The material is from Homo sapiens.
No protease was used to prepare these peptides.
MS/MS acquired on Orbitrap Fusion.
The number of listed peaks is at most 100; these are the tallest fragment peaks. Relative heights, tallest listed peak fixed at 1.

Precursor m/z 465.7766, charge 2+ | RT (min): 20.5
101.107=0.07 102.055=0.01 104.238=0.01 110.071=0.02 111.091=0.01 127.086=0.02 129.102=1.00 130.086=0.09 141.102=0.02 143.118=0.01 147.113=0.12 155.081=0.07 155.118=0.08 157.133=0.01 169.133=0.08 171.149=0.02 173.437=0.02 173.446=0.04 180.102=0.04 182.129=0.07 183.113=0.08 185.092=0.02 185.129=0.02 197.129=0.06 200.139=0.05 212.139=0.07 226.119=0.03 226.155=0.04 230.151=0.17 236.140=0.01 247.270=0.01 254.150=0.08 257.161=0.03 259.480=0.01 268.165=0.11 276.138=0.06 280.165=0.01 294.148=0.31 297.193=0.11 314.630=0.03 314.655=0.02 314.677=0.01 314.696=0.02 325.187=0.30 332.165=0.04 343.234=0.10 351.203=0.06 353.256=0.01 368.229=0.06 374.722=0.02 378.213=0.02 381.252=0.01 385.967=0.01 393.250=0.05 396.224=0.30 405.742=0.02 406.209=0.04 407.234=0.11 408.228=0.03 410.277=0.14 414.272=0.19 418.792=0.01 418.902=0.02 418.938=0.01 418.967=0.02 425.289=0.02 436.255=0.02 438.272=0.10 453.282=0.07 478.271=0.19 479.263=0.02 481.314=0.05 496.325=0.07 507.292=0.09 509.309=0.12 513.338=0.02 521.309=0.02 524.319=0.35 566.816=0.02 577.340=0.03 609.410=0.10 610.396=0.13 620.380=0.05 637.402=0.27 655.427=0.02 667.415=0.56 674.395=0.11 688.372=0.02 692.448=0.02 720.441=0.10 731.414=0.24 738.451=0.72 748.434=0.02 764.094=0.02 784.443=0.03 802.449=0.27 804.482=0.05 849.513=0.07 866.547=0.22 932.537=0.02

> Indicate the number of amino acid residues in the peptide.
9 amino acid residues.

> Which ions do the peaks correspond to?
a1 = 101.107, y1-H2O = 129.102, y1-NH3 = 130.086, y1 = 147.113, b2-H2O = 182.129, b2-NH3 = 183.113, b2 = 200.139, int. AGP = 226.119, y2-CH4SO = 230.151, b6-NH3²⁺ = 254.150, b3 = 257.161, int. PVA = 268.165, y2-H2O = 276.138, y2 = 294.148, int. AGPV = 325.187, int. AIM[Oxidation] = 332.165, y3-CH4SO = 343.234, int. PVAI = 381.252, y3 = 407.234, y4-CH4SO = 414.272, a5 = 425.289, b5-NH3 = 436.255, b5 = 453.282, y4 = 478.271, a6 = 496.325, b6-NH3 = 507.292, y5-CH4SO = 513.338, b6 = 524.319, y5 = 577.340, a7 = 609.410, y6-CH4SO = 610.396, b7-NH3 = 620.380, b7 = 637.402, y7-CH4SO = 667.415, y6 = 674.395, b8-CH4SO = 720.441, y7 = 731.414, y8-CH4SO = 738.451, b8 = 784.443, y8 = 802.449

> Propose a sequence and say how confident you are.
KAGPVAIM[Oxidation]K - 0.99

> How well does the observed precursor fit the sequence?
The calculated value is m/z 465.7757, and the resulting error is +2.0 ppm.

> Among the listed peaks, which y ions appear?
y1, y2, y3, y4, y5, y6, y7 and y8.

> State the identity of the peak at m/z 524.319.
Peak at m/z 524.319, assigned b6: the first 6 residues (KAGPVA), charge 1+.

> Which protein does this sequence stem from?
Solute carrier family 35 member G1 (SLC35G1, Q2M3R5), residues 310 to 318.